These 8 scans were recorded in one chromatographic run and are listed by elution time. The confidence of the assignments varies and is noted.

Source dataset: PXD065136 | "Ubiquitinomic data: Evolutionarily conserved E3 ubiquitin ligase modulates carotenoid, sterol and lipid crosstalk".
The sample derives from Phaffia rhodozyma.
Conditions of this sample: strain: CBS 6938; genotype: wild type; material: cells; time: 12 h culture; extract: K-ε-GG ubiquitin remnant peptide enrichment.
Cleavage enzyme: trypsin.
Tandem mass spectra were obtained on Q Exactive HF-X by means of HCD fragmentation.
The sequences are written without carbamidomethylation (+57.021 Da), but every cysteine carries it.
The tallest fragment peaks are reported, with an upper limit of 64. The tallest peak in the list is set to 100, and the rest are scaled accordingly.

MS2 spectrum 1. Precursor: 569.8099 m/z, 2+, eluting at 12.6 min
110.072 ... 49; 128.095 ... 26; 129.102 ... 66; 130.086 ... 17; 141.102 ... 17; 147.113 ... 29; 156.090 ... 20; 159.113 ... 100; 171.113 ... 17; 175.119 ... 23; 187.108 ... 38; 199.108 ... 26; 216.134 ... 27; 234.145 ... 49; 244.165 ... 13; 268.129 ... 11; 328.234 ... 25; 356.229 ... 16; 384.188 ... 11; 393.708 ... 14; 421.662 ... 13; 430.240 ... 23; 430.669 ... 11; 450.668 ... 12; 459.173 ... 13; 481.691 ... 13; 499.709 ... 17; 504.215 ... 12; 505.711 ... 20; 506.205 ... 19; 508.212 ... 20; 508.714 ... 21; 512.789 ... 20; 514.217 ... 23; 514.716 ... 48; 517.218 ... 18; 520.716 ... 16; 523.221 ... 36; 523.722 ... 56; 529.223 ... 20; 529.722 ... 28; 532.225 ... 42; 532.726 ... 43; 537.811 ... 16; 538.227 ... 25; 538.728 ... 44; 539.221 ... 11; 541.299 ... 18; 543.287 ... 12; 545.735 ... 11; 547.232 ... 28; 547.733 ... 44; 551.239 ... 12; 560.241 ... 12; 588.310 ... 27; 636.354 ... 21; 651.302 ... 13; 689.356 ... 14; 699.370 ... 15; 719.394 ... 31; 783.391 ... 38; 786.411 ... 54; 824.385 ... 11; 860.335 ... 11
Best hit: K(+114.04)IM(+15.99)STTLSK
Confidence: high, 90%
Explained intensity: 21%
From protein: Ribosomal protein l24 (A0A0F7SYS0)
Protein positions: 28-36
Marked peaks: 147.113 is y1, 234.145 is y2, 636.354 is y6, 783.391 is y7, 356.229 is b2, 129.102 is y1-H2O, 130.086 is y1-NH3, 216.134 is y2-H2O, 719.394 is y7-CH4SO, 328.234 is a2, 537.811 is precursor-CH4SO(2+)

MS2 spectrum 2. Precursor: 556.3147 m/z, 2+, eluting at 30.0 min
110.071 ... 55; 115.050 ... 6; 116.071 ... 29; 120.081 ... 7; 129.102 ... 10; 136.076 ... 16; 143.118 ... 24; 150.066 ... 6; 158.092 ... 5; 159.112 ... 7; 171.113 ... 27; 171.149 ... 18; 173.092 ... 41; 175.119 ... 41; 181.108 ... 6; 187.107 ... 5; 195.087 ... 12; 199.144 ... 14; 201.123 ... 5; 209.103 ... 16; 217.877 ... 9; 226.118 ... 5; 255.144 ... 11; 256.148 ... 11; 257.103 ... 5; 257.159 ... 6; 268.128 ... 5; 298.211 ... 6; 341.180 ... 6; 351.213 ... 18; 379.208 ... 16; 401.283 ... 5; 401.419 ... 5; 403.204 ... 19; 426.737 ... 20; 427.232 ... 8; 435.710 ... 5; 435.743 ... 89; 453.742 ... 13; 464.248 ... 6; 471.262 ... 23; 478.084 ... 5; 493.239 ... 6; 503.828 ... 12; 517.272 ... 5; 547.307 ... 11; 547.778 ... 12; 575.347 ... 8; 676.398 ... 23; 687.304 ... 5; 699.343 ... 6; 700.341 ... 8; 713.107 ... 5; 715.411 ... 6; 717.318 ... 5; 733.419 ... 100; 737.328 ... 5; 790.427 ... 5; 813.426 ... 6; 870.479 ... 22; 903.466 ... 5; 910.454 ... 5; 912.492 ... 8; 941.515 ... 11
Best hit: GLAHGTSSIIR
Confidence: very high, 99%
Explained intensity: 60%
From protein: Mitochondrial tricarboxylate transporter (A0A0F7SFK5)
Protein positions: 147-157
Marked peaks: 175.119 is y1, 401.283 is y3, 575.347 is y5, 676.398 is y6, 733.419 is y7, 870.479 is y8, 435.743 is y8(2+), 941.515 is y9, 471.262 is y9(2+), 171.113 is b2, 379.208 is b4, 158.092 is y1-NH3, 715.411 is y7-H2O, 426.737 is y8-H2O(2+), 427.232 is y8-NH3(2+), 143.118 is a2, 351.213 is a4, 547.307 is precursor-H2O(2+), 181.108 is int(AH-CO), 195.087 is int(HG), 201.123 is int(SI), 209.103 is int(AH), 110.071 is Imm-H

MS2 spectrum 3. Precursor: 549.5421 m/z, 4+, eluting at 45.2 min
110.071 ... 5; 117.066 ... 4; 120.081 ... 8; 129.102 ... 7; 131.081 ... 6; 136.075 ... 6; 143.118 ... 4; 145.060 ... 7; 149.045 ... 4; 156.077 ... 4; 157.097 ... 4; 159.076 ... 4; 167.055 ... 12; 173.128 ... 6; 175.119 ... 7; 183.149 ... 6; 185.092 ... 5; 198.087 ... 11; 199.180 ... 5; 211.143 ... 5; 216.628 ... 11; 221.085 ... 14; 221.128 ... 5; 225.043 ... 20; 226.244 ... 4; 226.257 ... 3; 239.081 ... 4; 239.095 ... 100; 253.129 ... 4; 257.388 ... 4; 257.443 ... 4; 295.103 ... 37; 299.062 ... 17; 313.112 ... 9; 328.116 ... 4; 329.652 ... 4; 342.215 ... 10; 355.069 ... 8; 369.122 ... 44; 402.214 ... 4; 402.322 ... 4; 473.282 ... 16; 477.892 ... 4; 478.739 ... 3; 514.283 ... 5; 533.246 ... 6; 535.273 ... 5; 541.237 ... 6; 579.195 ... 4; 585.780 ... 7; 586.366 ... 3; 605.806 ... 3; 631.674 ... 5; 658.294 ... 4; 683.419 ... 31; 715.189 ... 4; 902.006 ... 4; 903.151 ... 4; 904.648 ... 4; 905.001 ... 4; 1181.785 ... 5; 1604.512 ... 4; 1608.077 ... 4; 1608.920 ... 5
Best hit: GSASPLEKEQNEK(+114.04)PLGLQR
Confidence: low, 55%
Other contenders: GSASPLEK(+114.04)EQNEKPLGLQR, very low, 35%
Same sequence; the site is what is uncertain.
From protein: p-loop containing nucleoside triphosphate hydrolase protein (A0A0F7SFD7)
Protein positions: 701-719
Marked peaks for the leading candidate: 175.119 is y1, 473.282 is y4, 586.366 is y5, 683.419 is y6, 342.215 is y6(2+), 145.060 is b2, 198.087 is b3-H2O, 117.066 is a2

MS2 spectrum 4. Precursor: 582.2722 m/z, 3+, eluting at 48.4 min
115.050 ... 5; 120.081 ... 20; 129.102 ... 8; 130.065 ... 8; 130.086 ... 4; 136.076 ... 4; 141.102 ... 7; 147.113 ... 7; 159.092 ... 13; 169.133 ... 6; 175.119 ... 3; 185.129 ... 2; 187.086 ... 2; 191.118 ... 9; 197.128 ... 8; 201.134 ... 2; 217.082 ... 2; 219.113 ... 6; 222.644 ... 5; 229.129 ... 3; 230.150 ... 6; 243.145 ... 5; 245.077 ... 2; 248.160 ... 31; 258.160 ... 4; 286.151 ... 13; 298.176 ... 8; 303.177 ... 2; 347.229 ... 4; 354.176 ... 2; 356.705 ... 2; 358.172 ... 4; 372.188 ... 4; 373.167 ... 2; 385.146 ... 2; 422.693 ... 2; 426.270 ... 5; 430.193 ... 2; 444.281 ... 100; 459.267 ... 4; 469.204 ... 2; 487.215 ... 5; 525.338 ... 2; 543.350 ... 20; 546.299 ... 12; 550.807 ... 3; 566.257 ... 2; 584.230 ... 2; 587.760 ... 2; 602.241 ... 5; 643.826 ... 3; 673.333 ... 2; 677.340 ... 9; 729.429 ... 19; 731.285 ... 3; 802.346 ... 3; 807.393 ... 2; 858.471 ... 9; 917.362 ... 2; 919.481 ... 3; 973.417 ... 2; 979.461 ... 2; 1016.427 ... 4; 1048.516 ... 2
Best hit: FAEEGYEK(+114.04)MSGVQR
Confidence: very high, 99%
Explained intensity: 20%
From protein: Bar-domain-containing protein (A0A0F7SM95)
Protein positions: 216-229
Marked peaks: 175.119 is y1, 303.177 is y2, 459.267 is y4, 546.299 is y5, 677.340 is y6, 919.481 is y7, 1048.516 is y8, 219.113 is b2, 286.151 is y2-NH3, 191.118 is a2, 120.081 is Imm-F, 136.076 is Imm-Y

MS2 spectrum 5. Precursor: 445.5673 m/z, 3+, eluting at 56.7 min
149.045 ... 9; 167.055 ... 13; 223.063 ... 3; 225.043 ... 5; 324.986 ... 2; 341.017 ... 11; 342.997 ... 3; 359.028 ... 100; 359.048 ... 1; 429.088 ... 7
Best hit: LFNYGSHEVLR
Confidence: low, 60%
Marked peaks: no assignments

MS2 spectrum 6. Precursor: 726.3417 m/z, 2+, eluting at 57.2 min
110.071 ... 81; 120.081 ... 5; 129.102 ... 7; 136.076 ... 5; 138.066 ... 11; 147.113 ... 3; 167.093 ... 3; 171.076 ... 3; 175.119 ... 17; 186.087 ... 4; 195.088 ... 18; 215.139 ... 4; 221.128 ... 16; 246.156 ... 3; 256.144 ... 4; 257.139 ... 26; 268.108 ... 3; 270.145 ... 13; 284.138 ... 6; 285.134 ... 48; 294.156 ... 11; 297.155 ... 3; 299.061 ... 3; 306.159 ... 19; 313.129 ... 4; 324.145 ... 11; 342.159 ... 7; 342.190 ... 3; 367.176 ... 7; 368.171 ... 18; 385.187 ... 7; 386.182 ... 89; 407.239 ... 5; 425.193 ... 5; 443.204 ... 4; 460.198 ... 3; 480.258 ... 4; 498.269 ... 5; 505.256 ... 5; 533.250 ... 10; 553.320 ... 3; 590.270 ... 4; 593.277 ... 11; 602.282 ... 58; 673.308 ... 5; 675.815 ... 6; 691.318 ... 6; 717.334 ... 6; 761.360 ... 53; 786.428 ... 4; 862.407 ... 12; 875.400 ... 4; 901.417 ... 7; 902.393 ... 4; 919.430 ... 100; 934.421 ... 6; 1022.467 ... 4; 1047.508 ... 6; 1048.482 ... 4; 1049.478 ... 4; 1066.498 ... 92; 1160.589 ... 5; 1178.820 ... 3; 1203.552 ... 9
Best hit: TFHFGTPTQEMR
Confidence: very high, 99%
Explained intensity: 77%
From protein: Creatinase aminopeptidase (A0A0F7SIZ9)
Protein positions: 427-438
Marked peaks: 175.119 is y1, 306.159 is y2, 761.360 is y6, 862.407 is y7, 919.430 is y8, 1066.498 is y9, 1203.552 is y10, 602.282 is y10(2+), 675.815 is y11(2+), 386.182 is b3, 533.250 is b4, 590.270 is b5, 691.318 is b6, 901.417 is y8-H2O, 1048.482 is y9-H2O, 1049.478 is y9-NH3, 593.277 is y10-H2O(2+), 368.171 is b3-H2O, 673.308 is b6-H2O, 221.128 is a2, 505.256 is a4, 717.334 is precursor-H2O(2+), 257.139 is int(FH-CO), 285.134 is int(FH), 443.204 is int(HFGT), 110.071 is Imm-H, 120.081 is Imm-F

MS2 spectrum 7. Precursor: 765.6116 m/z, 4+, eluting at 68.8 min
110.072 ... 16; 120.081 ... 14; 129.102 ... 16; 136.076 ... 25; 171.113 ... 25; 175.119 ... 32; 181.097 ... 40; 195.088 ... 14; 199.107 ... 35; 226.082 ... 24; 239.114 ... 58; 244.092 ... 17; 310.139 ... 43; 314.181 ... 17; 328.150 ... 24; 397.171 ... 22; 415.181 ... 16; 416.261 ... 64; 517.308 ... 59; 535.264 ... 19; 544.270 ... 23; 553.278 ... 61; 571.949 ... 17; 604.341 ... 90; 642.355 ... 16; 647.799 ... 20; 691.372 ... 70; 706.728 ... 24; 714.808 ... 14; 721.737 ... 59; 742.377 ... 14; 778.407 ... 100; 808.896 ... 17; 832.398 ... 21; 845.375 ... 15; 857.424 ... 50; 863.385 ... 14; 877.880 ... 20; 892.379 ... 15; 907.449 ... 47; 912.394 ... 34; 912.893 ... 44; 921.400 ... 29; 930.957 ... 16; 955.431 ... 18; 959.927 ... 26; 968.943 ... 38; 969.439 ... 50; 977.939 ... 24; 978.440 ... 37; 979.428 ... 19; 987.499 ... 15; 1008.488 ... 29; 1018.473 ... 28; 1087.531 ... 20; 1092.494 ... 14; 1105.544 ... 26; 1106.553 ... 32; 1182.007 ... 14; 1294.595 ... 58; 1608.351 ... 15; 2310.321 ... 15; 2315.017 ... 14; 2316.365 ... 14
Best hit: EAEK(+114.04)GFSPGEDGAHDLSIPTESSSTGALR
Confidence: high, 90%
Explained intensity: 62%
From protein: Uncharacterized protein (A0A0F7SUW1)
Protein positions: 218-246
Marked peaks: 175.119 is y1, 416.261 is y4, 517.308 is y5, 604.341 is y6, 691.372 is y7, 778.407 is y8, 907.449 is y9, 1008.488 is y10, 1105.544 is y11, 553.278 is y11(2+), 863.385 is b7, 877.880 is b16(2+), 921.400 is b17(2+), 977.939 is b18(2+), 1087.531 is y11-H2O, 544.270 is y11-H2O(2+), 845.375 is b7-H2O, 912.394 is b17-H2O(2+), 912.893 is b17-NH3(2+), 968.943 is b18-H2O(2+), 969.439 is b18-NH3(2+), 171.113 is int(PT-CO), 181.097 is int(PT-H2O), 199.107 is int(PT), 244.092 is int(DGA), 310.139 is int(PTE-H2O), 328.150 is int(PTE), 415.181 is int(PTES), 110.072 is Imm-H, 120.081 is Imm-F, 978.440 is b18(2+) iso1, 1106.553 is y11 iso1

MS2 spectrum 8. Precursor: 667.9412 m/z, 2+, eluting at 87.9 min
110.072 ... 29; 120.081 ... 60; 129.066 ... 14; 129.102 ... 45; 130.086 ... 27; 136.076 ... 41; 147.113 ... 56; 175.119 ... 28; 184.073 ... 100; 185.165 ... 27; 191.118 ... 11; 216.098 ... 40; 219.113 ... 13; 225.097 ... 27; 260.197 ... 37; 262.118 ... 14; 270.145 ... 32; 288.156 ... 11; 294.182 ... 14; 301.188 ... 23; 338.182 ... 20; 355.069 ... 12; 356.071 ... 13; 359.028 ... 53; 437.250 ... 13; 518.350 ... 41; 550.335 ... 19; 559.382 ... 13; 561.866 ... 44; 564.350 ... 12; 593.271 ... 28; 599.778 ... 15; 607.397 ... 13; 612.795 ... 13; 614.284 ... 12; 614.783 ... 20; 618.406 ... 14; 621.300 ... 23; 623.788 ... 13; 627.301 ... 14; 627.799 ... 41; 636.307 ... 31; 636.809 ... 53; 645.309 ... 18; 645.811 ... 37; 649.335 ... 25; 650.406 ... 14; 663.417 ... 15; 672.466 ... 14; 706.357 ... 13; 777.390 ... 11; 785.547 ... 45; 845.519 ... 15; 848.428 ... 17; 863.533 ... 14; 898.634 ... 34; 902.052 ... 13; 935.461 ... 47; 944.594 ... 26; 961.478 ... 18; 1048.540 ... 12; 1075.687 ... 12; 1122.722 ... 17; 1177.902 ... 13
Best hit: VLSHLILSVILK
Confidence: very high, 99%
Explained intensity: 36%
From protein: U3 small nucleolar RNA-associated protein 10 (A0A0F7SYG8)
Protein positions: 690-701
Marked peaks: 147.113 is y1, 260.197 is y2, 559.382 is y5, 672.466 is y6, 785.547 is y7, 898.634 is y8, 518.350 is y9(2+), 1122.722 is y10, 561.866 is y10(2+), 618.406 is y11(2+), 437.250 is b4, 550.335 is b5, 663.417 is b6, 863.533 is b8, 1075.687 is b10, 129.102 is y1-H2O, 130.086 is y1-NH3, 845.519 is b8-H2O, 944.594 is b9-H2O, 185.165 is a2, 338.182 is int(LSH), 110.072 is Imm-H